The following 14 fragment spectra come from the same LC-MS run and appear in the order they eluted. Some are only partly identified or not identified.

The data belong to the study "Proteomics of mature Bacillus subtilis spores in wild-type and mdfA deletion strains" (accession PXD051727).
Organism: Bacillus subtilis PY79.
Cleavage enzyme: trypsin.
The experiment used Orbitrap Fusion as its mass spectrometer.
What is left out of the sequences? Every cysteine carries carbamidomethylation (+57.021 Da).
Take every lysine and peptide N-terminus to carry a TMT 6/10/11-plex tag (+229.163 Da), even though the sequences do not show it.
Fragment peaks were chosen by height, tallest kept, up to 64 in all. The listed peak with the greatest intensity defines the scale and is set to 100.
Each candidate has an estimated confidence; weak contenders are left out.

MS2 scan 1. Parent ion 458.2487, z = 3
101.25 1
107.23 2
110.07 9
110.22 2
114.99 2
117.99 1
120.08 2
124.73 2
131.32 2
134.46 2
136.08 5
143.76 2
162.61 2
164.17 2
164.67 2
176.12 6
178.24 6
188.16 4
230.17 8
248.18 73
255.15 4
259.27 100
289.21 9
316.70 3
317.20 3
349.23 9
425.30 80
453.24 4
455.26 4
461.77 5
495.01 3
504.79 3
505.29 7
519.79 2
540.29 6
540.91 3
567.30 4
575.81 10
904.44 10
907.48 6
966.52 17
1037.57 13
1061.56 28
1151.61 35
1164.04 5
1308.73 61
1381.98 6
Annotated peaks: no assignments
Proposed peptide: not identified

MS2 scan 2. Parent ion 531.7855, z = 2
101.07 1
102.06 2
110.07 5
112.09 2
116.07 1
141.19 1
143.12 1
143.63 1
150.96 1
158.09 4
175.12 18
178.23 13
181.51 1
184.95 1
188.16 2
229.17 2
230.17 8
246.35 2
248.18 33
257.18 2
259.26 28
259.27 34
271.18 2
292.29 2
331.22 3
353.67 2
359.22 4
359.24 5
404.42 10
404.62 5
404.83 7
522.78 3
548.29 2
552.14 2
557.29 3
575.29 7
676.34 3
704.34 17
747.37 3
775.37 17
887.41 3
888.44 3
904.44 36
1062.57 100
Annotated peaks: 102.06 [immonium E] | 112.09 [immonium R-NH3] | 158.09 [y1-NH3] | 175.12 [y1] | 230.17 [intact tag] | 271.18 [y2-NH3] | 331.22 [a1] | 359.22 [b1] | 359.24 [y3] | 522.78 [precursor-H2O++] | 575.29 [b3] | 676.34 [a4] | 704.34 [b4] | 747.37 [a5] | 775.37 [b5] | 1062.57 [precursor]
Proposed peptide: ESEEALR (65%); something else (35%)

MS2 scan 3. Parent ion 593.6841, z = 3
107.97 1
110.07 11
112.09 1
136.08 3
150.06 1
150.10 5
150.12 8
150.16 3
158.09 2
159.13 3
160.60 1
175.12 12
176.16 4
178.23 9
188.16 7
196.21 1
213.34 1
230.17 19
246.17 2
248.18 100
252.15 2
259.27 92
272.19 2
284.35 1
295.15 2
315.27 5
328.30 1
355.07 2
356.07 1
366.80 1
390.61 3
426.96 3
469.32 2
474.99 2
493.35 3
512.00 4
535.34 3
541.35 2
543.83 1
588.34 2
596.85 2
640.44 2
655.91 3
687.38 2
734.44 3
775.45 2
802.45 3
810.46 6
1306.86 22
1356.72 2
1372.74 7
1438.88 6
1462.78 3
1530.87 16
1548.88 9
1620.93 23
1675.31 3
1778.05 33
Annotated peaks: no assignments
Proposed peptide: unknown

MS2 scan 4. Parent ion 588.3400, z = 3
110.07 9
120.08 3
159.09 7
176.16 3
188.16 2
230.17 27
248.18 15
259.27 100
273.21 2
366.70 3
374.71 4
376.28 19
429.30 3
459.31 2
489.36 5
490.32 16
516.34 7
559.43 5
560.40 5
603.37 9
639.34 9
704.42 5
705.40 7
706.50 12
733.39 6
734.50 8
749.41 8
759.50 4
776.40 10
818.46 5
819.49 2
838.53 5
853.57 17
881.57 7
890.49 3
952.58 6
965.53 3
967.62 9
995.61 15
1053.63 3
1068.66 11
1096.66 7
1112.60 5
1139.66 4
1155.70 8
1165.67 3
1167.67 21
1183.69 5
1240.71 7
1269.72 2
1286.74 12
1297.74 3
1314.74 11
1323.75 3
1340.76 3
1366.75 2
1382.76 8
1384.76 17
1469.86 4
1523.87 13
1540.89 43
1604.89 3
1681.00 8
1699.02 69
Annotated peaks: 120.08 [immonium F] | 230.17 [intact tag] | 376.28 [y1] | 459.31 [y2-CH4SO] | 516.34 [y3-CH4SO] | 559.43 [a1] | 603.37 [y4-CH4SO] | 704.42 [y5-CH4SO] | 706.50 [a2] | 734.50 [b2] | 818.46 [y6-CH4SO] | 853.57 [a3] | 881.57 [b3] | 965.53 [y7-CH4SO] | 967.62 [a4] | 995.61 [b4] | 1068.66 [a5] | 1096.66 [b5] | 1112.60 [y8-CH4SO] | 1155.70 [a6] | 1165.67 [b6-H2O] | 1183.69 [b6] | 1240.71 [b7] | 1323.75 [b8-CH4SO]
Proposed peptide: KFFNTSGM(ox)K (80%); something else (20%)

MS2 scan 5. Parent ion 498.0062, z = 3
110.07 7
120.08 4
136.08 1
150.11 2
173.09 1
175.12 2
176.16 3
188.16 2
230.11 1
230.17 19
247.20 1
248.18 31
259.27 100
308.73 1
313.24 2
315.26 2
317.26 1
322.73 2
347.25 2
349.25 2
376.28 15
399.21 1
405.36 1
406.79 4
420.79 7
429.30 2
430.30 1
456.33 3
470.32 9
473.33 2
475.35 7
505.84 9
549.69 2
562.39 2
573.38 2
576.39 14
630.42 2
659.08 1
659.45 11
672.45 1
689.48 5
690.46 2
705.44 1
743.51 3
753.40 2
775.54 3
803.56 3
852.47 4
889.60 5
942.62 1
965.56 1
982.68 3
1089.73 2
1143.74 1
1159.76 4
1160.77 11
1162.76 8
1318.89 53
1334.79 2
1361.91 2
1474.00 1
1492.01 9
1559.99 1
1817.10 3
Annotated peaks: 110.07 [immonium H] | 230.17 [intact tag] | 315.26 [a1] | 376.28 [y1] | 576.39 [y3] | 672.45 [b4-H2O] | 689.48 [y4] | 690.46 [b4] | 1492.01 [precursor]
Proposed peptide: IIPHILSLK (55%); something else (45%)

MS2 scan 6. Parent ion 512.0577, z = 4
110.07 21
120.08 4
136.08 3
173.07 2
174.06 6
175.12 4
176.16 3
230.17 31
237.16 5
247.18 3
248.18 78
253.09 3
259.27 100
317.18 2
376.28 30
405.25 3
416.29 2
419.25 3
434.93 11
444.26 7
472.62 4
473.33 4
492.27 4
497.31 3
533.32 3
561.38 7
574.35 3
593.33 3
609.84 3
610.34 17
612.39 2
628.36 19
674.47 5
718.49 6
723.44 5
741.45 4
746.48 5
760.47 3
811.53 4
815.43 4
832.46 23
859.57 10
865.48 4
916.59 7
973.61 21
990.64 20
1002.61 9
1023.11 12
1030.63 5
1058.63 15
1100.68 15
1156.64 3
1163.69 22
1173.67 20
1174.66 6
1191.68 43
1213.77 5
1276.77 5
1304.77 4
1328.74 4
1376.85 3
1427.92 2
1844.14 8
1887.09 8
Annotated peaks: 120.08 [immonium F] | 175.12 [y1] | 230.17 [intact tag] | 419.25 [y3] | 815.43 [b5-NH3] | 832.46 [b5] | 1023.11 [precursor++] | 1100.68 [y7] | 1156.64 [b8] | 1213.77 [y8]
Proposed peptide: RFSPDIPNLKPFR (60%); something else (40%)

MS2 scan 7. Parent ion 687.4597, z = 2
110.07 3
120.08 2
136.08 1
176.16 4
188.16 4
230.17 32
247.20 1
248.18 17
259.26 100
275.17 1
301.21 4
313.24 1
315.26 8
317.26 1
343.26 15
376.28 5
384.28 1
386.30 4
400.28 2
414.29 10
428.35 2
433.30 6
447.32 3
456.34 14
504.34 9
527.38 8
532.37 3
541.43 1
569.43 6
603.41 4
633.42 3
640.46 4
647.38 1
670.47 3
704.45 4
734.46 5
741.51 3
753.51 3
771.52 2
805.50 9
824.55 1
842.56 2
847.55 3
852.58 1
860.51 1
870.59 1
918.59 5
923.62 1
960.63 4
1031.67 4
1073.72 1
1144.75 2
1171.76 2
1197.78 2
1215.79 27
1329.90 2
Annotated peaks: 230.17 [intact tag] | 315.26 [a1] | 343.26 [b1] | 376.28 [y1] | 428.35 [a2] | 456.34 [b2] | 541.43 [a3] | 569.43 [b3] | 805.50 [y4] | 918.59 [y5] | 1031.67 [y6]
Proposed peptide: LLLRCLK (55%); something else (45%)

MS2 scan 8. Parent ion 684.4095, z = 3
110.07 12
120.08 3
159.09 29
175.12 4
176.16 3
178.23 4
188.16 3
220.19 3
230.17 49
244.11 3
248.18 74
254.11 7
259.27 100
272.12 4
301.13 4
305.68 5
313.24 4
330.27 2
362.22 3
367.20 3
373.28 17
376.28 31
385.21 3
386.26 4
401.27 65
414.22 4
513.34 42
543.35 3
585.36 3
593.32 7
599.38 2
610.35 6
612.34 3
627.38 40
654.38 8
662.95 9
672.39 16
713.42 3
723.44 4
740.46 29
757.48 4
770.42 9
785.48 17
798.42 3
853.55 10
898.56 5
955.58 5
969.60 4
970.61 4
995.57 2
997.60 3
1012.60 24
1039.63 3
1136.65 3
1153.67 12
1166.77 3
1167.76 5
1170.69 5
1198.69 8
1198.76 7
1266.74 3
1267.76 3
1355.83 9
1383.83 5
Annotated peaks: no assignments
Proposed peptide: none found

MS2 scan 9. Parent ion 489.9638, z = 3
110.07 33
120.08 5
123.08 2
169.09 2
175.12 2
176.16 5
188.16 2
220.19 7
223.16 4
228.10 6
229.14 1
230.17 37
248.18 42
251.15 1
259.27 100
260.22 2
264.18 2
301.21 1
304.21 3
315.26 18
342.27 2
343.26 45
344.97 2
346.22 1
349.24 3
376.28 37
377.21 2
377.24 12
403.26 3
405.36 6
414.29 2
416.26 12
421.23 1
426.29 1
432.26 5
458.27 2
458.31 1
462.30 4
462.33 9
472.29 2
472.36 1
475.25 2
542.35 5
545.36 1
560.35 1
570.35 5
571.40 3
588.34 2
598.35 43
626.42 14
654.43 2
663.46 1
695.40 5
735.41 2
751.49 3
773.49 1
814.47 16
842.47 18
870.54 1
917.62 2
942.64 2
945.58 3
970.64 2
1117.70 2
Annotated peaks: no assignments
Proposed peptide: no peptide assigned

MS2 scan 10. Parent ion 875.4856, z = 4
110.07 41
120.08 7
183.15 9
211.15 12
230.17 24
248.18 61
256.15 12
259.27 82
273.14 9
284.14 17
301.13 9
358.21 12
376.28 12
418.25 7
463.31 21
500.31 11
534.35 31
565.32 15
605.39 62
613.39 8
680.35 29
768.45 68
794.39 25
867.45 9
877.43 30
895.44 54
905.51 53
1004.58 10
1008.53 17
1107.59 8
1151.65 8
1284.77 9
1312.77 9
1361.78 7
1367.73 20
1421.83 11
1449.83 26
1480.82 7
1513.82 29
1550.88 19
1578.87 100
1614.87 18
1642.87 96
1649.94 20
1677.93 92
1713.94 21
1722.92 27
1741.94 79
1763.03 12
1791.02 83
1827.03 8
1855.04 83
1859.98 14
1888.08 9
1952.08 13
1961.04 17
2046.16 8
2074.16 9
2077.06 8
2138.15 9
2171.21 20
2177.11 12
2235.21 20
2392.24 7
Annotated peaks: 110.07 [immonium H] | 120.08 [immonium F] | 230.17 [intact tag] | 358.21 [internal-PLF] | 376.28 [y1] | 463.31 [y2] | 534.35 [y3] | 605.39 [y4] | 768.45 [y5] | 905.51 [y6] | 1004.58 [y7] | 1151.65 [y8] | 1361.78 [y10] | 1855.04 [b13]
Proposed peptide: GTVINMSSVHEKIPWPLFVHYAASK (90%)
Modified residues: only the fixed ones | Protein match: glucose 1-dehydrogenase [NAD(P)(+)] (Q9F5L5) | Position in protein: 138-162

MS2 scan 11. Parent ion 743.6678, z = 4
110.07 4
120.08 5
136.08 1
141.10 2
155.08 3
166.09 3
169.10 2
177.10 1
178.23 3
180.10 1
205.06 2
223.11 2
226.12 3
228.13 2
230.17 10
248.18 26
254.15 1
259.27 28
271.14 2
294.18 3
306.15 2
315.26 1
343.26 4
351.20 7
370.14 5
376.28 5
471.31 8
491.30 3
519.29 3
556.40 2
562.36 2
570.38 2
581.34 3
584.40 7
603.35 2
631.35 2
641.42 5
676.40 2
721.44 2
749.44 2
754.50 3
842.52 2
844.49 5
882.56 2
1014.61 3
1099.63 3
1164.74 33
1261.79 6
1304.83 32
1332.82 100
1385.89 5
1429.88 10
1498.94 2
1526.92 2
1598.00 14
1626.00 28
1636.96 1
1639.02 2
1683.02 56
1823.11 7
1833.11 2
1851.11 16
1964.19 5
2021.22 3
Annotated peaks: no assignments
Proposed peptide: none found

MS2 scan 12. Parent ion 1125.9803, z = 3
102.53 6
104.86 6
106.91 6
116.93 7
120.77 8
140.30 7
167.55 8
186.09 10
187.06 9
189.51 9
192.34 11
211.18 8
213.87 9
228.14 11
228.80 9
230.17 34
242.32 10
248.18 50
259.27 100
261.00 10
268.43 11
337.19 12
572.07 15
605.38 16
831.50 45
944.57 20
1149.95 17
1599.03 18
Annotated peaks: no assignments
Proposed peptide: none found

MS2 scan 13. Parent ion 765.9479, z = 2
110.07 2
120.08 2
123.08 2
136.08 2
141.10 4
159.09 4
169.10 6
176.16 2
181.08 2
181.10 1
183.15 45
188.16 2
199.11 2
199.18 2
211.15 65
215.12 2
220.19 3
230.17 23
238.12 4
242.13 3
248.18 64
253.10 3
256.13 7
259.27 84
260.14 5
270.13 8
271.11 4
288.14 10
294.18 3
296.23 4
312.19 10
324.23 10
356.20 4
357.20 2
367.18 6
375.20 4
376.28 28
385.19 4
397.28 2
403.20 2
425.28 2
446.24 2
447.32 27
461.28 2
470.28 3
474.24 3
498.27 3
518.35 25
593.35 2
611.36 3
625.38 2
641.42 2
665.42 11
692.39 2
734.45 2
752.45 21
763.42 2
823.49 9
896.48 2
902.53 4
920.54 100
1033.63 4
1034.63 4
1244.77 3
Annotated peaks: no assignments
Proposed peptide: not identified

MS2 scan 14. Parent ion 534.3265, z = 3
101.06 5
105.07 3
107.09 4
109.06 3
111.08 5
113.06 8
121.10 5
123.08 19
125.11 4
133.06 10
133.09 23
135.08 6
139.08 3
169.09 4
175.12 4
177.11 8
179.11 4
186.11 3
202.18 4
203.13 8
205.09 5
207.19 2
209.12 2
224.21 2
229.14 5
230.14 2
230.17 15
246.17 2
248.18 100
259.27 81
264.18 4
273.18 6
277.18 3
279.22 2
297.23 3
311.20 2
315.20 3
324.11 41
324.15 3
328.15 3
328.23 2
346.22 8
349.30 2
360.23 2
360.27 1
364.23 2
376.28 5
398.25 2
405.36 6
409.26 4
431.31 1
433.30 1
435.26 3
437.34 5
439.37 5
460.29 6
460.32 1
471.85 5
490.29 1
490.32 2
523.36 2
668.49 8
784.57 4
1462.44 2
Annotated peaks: no assignments
Proposed peptide: unknown